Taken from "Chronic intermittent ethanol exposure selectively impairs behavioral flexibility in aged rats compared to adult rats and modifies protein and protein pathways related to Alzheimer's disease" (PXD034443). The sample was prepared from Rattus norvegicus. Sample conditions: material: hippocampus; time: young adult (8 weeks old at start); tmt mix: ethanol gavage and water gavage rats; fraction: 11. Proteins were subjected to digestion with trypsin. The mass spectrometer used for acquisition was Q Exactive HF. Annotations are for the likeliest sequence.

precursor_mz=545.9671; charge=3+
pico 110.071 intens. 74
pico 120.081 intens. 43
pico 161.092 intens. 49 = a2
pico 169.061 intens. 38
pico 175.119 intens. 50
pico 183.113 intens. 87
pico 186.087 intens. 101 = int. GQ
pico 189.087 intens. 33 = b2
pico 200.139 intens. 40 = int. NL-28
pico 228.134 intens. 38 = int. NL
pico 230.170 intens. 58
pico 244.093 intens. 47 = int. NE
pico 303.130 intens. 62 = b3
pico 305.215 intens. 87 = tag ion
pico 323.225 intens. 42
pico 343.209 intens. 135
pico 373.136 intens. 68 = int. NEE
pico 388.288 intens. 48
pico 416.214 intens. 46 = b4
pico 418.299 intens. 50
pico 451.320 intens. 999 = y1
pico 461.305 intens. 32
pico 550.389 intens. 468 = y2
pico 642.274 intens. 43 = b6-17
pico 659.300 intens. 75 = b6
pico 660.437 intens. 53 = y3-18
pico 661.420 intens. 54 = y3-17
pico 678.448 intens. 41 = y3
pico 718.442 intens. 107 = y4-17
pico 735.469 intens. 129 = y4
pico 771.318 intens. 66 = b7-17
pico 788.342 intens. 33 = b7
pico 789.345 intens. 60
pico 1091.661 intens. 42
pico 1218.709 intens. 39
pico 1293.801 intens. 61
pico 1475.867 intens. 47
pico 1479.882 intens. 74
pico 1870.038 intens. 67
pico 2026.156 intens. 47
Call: TSNLNEELGQVK[TMTpro]
Confidence: firm
Molecular formula: C63[13C]7H119N17[15N]2O25; Intensity explained: 71%; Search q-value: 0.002; Measured neutral mass: 1634.879 Da